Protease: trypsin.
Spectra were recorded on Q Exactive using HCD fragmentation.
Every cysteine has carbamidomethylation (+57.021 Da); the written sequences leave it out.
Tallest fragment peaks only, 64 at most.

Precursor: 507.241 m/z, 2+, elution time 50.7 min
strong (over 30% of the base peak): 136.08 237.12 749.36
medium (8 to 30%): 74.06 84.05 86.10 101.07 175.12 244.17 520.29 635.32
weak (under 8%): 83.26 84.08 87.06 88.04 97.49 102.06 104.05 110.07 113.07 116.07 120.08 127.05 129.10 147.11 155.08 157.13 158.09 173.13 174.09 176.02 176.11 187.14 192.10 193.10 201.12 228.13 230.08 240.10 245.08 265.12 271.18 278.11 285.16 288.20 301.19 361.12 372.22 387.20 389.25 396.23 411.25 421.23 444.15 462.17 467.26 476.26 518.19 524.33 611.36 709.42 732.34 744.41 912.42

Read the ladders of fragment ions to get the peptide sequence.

Precursor (2+) at m/z 507.241: neutral mass 1012.467 Da.

The y series is read from the C-terminus and starts from water plus a proton (19.018):
y1 175.12: +156.10 = R
y2 288.20: +113.08 = L/I
y3 389.25: +101.05 = T
y4 520.29: +131.04 = M
y5 635.32: +115.03 = D
y6 749.36: +114.04 = N
y7 912.42: +163.06 = Y
From the last y ion to the intact peptide (MH+): 101.05 = T

The peptide comes out as TYNDMTIR, calculated mass 1012.465 Da. These steps cannot tell L from I.

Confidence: 0.99
Ions assigned:
| m/z | ion |
|---|---|
| 74.06 | a1 |
| 86.10 | immonium L/I |
| 87.06 | immonium N |
| 88.04 | immonium D |
| 104.05 | immonium M |
| 136.08 | immonium Y |
| 158.09 | y1-NH3 |
| 175.12 | y1 |
| 230.08 | int(ND) |
| 237.12 | a2 |
| 265.12 | b2 |
| 271.18 | y2-NH3 |
| 278.11 | int(YN) |
| 288.20 | y2 |
| 361.12 | int(NDM) |
| 372.22 | y3-NH3 |
| 389.25 | y3 |
| 462.17 | int(NDMT) |
| 520.29 | y4 |
| 635.32 | y5 |
| 732.34 | y6-NH3 |
| 749.36 | y6 |
| 912.42 | y7 |